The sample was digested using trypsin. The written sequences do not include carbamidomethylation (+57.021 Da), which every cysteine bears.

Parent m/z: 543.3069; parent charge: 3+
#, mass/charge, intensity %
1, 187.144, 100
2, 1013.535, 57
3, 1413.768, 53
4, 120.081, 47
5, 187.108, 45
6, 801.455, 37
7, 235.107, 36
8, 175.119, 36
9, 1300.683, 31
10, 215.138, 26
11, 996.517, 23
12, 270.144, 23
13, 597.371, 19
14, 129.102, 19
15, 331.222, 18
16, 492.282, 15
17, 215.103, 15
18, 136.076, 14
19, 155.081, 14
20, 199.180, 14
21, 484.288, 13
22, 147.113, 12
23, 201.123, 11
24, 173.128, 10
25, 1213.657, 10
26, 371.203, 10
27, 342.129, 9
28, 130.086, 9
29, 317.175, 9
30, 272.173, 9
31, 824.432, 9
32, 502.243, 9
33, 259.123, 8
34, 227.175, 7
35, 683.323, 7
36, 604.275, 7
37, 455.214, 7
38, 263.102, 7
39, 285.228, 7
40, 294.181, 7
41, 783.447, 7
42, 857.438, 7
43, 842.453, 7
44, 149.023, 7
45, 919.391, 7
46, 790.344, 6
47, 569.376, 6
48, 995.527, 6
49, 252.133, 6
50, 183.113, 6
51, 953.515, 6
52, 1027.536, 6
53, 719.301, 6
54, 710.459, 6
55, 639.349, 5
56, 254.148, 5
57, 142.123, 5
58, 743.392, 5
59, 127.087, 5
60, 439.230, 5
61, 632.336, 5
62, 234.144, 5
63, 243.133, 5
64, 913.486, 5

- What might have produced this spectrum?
  TILSSIPDEIIDRR - almost certain

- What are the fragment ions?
  173.128  int(LS-28)
175.119  y1
183.113  int(LS-18)
187.144  a2
199.180  int(IL-28)
201.123  int(LS)
215.138  b2
227.175  int(IL)
243.133  int(EI)
331.222  y2
342.129  int(PDE)
455.214  int(IPDE)
683.323  int(PDEIID)
783.447  y6-18
801.455  y6
995.527  y8-18
996.517  y8-17
1013.535  y8
1213.657  y10
1300.683  y11
1413.768  y12